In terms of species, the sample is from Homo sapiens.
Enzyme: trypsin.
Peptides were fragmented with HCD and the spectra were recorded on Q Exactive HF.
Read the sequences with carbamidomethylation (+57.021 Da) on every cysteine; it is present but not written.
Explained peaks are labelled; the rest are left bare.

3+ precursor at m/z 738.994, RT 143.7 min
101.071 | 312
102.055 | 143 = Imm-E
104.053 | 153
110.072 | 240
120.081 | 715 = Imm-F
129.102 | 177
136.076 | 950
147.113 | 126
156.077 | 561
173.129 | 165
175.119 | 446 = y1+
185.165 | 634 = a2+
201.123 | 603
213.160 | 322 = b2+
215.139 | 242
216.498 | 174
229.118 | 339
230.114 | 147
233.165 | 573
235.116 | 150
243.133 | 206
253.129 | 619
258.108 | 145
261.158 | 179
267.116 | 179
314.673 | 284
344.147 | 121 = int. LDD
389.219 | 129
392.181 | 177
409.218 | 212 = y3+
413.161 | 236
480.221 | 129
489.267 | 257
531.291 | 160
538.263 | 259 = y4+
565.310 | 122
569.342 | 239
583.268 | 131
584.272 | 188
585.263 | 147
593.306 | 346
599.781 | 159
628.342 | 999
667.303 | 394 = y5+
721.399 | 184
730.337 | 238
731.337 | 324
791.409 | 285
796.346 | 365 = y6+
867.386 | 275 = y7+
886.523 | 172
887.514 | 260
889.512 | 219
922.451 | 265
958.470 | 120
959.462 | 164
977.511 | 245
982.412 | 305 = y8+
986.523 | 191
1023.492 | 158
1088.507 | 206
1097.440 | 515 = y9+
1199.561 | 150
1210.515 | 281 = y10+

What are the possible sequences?
VIDFDENTALDDAEEESFR
Confidence in the match: 0.99

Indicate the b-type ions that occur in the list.
b2.

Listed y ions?
y1, y3, y4, y5, y6, y7, y8, y9 and y10.

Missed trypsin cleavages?
No missed sites.